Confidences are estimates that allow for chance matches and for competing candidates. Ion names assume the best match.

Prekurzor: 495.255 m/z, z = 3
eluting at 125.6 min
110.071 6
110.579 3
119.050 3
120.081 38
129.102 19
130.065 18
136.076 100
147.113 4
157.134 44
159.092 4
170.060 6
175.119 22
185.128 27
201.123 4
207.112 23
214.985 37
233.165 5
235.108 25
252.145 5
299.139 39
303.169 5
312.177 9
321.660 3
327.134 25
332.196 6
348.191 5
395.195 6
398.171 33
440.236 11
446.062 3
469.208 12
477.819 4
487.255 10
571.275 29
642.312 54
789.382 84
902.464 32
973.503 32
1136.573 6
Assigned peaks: 175.119 y1 +R | 312.177 y2 +H | 440.236 y3 +Q | 571.275 y4 +M | 642.312 y5 +A | 321.660 y5++ | 789.382 y6 +F | 395.195 y6++ | 902.464 y7 +L | 973.503 y8 +A | 487.255 y8++ | 1136.573 y9 +Y | 185.128 b2 +LA | 348.191 b3 +Y | 157.134 a2 | 207.112 int(AY-CO) | 235.108 int(AY) | 299.139 int(YY-CO) | 327.134 int(YY) | 332.196 int(ALF) | 398.171 int(AYY) | 469.208 int(AYYA) | 110.071 Imm-H | 120.081 Imm-F | 136.076 Imm-Y
Plausible peptides:
1. LAYYALFAMQHR [0.99]
Mods: none
Elemental formula: C70H102N18O16S
Monoisotopic mass: 1482.7442 Da
Bond coverage: 10 of 11
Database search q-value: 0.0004
Order taken from the database: L1-A2

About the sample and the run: Sample conditions: organism: microbial mat metagenome (Epsilon- and Gammaproteobacteria); material: filamentous microbial biofilm; setting: shallow-water marine gas vent, about 3 m depth; extract: total protein, Laemmli buffer and urea, in-gel trypsin digest; method: label-free nanoLC-MS/MS, C18, Q Exactive HF, data-dependent acquisition. Protease for the digest: trypsin.